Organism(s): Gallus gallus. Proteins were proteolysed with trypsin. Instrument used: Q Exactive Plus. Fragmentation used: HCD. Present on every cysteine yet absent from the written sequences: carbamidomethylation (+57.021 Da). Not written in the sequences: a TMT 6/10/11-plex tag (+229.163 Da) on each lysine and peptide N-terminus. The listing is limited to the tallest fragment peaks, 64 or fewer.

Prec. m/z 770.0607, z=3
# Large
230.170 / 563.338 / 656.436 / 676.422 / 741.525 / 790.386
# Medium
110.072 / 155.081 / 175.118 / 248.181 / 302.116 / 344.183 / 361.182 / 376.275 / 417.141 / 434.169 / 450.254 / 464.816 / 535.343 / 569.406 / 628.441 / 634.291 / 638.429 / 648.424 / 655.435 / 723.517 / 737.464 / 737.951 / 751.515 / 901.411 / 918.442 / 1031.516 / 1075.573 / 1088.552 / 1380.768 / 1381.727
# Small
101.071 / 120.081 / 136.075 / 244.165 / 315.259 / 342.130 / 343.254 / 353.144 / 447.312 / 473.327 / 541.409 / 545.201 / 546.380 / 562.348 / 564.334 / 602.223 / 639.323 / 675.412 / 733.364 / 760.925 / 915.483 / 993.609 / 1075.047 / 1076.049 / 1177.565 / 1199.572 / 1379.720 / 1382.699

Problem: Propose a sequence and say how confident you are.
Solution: GYIIPGM[+15.9949]DQGLQGVCIGER - confident

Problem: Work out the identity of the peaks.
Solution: {"101.071": "Imm-Q", "136.075": "Imm-Y", "175.118": "y1", "230.170": "intact tag", "302.116": "int(PGM[+15.9949])", "361.182": "y3", "417.141": "int(PGM[+15.9949]D)", "450.254": "b2", "535.343": "a3", "545.201": "int(PGM[+15.9949]DQ)", "563.338": "b3", "602.223": "int(PGM[+15.9949]DQG)", "634.291": "y5", "648.424": "a4", "676.422": "b4", "733.364": "y6", "790.386": "y7", "901.411": "y8-NH3", "918.442": "y8", "1088.552": "y10", "1199.572": "y11-NH3"}

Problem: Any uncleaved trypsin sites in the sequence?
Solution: No missed cleavages.